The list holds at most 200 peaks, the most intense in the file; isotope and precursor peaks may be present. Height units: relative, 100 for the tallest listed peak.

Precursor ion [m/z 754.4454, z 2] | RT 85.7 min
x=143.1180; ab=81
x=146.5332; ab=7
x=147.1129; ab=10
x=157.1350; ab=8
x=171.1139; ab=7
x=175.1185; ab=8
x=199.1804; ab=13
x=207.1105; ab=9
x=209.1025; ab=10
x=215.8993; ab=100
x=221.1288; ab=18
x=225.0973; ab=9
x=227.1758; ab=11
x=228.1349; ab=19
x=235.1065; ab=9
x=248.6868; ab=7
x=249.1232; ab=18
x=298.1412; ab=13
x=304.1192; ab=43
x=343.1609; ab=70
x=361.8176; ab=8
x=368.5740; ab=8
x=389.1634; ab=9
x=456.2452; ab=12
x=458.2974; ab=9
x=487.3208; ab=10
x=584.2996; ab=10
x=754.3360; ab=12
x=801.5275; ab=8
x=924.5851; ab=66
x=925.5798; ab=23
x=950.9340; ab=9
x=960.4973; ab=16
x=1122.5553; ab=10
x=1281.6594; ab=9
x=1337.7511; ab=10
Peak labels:
143.1180,a1
147.1129,y1
171.1139,b1
199.1804,internal-LL-CO
227.1758,internal-LL
228.1349,b2
343.1609,b3
456.2452,b4
487.3208,y4
584.2996,b5
924.5851,y8
Likeliest peptide: (cam)-IGDLQPQIVNLLK (85%)
Modified residues: carbamidomethylation on the N-terminus | Monoisotopic mass: 1506.8770 Da | Precursor error: -0.5 ppm | Share of listed intensity explained: 44% | Backbone bonds with an ion: 7 of 12 | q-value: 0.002 | Species: Bos taurus | Observed mass: 1506.876 Da | Order not shown by the fragments: P6-V9, N10-L12

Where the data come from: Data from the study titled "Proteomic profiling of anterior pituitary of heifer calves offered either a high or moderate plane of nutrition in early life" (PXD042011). The sample is from Bos taurus. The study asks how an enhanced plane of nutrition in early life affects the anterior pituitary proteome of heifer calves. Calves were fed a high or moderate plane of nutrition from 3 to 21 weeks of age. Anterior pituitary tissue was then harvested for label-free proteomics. The digesting enzyme was trypsin. These are HCD spectra acquired on Q Exactive HF.